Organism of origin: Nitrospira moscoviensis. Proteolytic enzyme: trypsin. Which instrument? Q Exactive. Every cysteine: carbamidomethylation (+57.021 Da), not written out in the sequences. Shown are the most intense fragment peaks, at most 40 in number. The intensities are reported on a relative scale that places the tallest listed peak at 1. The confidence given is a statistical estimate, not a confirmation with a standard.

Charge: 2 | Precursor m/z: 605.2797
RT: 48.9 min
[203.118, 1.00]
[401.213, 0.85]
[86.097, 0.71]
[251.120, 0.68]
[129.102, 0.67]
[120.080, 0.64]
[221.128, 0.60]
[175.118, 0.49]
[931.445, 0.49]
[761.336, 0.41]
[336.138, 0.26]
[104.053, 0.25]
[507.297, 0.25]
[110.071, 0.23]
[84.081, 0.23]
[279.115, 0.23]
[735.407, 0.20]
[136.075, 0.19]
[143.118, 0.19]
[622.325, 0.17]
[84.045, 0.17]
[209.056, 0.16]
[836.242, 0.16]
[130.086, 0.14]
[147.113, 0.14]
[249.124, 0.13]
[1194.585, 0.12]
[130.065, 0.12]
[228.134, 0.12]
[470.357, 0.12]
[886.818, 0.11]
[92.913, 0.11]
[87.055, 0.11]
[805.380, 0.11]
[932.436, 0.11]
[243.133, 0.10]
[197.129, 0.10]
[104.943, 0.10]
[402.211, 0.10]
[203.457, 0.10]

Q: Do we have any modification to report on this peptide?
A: No reportable modification.

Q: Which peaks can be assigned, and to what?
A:
Imm-E-H2O: 84.05
Imm-L/I: 86.10
Imm-M: 104.05
Imm-F: 120.08
y(1): 175.12
a(2): 251.12
b(2): 279.12
b(3): 336.14
y(3): 401.21
y(7): 761.34
y(9): 931.45

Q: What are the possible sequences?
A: FMGLSSADPER [0.99]

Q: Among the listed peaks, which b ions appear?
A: b2 and b3.

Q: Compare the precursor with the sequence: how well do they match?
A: The theoretical value, m/z 605.2821, yields a relative error of -3.9 ppm.